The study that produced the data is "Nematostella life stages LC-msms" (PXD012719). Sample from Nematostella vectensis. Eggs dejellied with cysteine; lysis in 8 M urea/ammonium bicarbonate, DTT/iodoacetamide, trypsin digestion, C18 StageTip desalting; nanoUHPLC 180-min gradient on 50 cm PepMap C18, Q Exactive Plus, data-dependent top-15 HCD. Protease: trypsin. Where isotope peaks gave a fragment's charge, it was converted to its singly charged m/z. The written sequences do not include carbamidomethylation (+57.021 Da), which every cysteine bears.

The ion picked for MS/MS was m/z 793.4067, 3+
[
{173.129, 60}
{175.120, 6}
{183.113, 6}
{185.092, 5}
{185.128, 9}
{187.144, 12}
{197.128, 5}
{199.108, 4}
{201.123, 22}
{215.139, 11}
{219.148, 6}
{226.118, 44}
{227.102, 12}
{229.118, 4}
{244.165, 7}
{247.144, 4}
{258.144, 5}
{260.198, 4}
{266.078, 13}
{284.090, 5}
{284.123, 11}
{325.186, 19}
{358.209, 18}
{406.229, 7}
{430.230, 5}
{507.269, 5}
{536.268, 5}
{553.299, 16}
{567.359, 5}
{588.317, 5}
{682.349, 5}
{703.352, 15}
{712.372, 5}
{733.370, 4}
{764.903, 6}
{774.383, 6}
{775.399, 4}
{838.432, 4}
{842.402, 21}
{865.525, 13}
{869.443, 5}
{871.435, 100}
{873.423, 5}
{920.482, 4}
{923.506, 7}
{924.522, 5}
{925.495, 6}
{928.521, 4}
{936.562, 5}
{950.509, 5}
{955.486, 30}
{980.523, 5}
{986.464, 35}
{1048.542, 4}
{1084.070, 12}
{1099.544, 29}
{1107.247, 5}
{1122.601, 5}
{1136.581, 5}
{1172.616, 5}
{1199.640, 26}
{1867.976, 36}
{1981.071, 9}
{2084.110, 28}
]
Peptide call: LAQDWLDIPQVLDPADMVNPK
Estimated probability: 99%
Chemical formula: C107H168N26O33S
Matched intensity: 40%
Organism: Nematostella vectensis
Precursor neutral mass: 2377.198 Da
Ion assignments:
- 871.44: y8
- 986.46: y9
- 955.49: b8
- 1099.54: y10
- 842.40: b7
- 325.19: internal PQV
- 358.21: y3
- 553.30: internal PQVLD
- 703.35: y6
- 284.12: internal DPA
- 185.13: b2
- 244.17: y2
- 774.38: y7
- 588.32: y5
- 712.37: y13++